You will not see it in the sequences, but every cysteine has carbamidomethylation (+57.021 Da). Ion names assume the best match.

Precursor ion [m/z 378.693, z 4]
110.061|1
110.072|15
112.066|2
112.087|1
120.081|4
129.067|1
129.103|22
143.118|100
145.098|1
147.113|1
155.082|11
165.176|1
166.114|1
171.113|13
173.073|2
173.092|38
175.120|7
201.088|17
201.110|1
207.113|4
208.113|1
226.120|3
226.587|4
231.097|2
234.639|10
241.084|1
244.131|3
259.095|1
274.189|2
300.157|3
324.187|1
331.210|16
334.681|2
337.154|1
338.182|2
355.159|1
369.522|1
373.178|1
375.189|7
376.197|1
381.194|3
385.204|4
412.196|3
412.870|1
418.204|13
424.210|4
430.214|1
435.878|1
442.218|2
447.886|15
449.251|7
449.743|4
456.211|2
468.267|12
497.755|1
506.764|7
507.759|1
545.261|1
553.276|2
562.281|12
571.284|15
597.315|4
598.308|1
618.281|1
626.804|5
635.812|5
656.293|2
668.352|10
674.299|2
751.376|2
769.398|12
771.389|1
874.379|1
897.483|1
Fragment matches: 175.120 -> y1 | 274.189 -> y2 | 331.210 -> y3 | 468.267 -> y4 | 234.639 -> y4++ | 597.315 -> y5 | 668.352 -> y6 | 334.681 -> y6++ | 769.398 -> y7 | 385.204 -> y7++ | 897.483 -> y8 | 449.251 -> y8++ | 506.764 -> y9++ | 338.182 -> y9+++ | 571.284 -> y10++ | 381.194 -> y10+++ | 635.812 -> y11++ | 424.210 -> y11+++ | 447.886 -> y12+++ | 171.113 -> b2 | 376.197 -> y7-H2O++ | 497.755 -> y9-H2O++ | 562.281 -> y10-H2O++ | 626.804 -> y11-H2O++ | 143.118 -> a2 | 145.098 -> internal-TA-CO | 155.082 -> internal-TA-H2O | 173.092 -> internal-TA | 201.088 -> internal-AE | 231.097 -> internal-EE-CO | 241.084 -> internal-EE-H2O | 244.131 -> internal-DK | 259.095 -> internal-EE | 110.072 -> imm(H) | 112.087 -> imm(R-NH3)
Peptide candidates:
1) GLAEEDKTAEHGVR: firm
Modified residues: none | Molecular formula: C62H102N20O24 | Backbone bonds with an ion: 12 of 13 | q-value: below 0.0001 | Order not shown by the fragments: G1-L2

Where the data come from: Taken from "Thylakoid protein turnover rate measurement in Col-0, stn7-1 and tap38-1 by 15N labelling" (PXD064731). This sample is of Arabidopsis thaliana origin. Sample details: strain: Col-0; genotype: wild type; treatment: 15N metabolic labelling. For digestion, trypsin was used. MS instrument: Orbitrap Exploris 240 | fragmentation: HCD.